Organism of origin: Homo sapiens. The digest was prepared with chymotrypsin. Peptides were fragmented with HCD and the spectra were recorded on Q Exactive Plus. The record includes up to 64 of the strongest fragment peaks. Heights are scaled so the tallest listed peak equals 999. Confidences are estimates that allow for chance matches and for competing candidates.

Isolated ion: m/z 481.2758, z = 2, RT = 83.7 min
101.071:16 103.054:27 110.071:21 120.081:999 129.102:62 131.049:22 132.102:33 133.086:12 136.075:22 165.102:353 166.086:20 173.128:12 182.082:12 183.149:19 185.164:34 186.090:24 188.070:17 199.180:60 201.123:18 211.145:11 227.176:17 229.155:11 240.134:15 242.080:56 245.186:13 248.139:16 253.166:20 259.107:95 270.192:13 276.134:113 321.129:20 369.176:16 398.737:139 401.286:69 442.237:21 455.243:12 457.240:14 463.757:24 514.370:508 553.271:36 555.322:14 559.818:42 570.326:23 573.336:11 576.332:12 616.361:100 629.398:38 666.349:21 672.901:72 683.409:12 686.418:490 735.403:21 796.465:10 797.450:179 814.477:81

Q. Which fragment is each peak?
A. 132.10: y1 | 245.19: y2 | 401.29: y3 | 514.37: y4 | 629.40: y5 | 686.42: y6 | 814.48: y7 | 276.13: b2 | 227.18: y2-18 | 796.47: y7-18 | 797.45: y7-17 | 398.74: y7-18^2 | 259.11: b2-17 | 248.14: a2 | 270.19: int IR | 442.24: int GDIR | 101.07: Imm-Q | 120.08: Imm-F

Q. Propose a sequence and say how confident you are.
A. FQGDIRLL
Estimated confidence: 0.99

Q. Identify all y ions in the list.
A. y1, y2, y3, y4, y5, y6 and y7.

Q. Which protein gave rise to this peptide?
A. Long-chain-fatty-acid--CoA ligase 1 (ACSL1, P33121), residues 344 to 351 (shared; other genes: 2).